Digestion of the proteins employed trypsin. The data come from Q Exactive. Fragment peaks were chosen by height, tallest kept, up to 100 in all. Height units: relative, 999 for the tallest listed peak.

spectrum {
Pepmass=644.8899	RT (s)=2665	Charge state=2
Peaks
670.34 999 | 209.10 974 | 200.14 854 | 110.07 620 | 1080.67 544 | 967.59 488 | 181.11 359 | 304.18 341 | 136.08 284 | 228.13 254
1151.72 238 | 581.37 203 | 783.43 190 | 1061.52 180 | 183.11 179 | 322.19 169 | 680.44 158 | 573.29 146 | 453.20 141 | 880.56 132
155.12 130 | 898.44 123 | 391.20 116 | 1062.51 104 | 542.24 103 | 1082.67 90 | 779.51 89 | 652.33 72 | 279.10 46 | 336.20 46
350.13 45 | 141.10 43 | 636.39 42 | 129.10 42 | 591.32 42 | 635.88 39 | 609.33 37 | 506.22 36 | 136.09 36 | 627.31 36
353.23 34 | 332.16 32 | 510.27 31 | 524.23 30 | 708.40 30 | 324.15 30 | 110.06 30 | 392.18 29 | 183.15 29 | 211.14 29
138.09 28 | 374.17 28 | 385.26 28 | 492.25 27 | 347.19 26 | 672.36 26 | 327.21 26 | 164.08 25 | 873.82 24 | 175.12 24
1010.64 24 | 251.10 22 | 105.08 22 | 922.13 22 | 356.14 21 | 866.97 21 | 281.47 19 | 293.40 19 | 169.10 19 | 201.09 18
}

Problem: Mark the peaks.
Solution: 110.07 -> imm. H, 181.11 -> a2, 209.10 -> b2, 211.14 -> y2-H2O, 304.18 -> b3-H2O, 322.19 -> b3, 353.23 -> internal-PVR, 385.26 -> y3, 391.20 -> b4-H2O, 492.25 -> b5-H2O, 510.27 -> b5, 581.37 -> y5, 591.32 -> b6-H2O, 609.33 -> b6, 635.88 -> p-H2O 2+, 636.39 -> p-H2O 2+ iso1, 680.44 -> y6, 708.40 -> b7, 779.51 -> y7, 880.56 -> y8, 967.59 -> y9, 1080.67 -> y10, 1151.72 -> y11

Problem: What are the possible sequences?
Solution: HAISTVVPVRPI [secure]

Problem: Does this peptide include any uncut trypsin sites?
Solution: No site was missed.

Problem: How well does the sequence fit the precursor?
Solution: That is an error of -0.8 ppm, since the calculated m/z is 644.8904.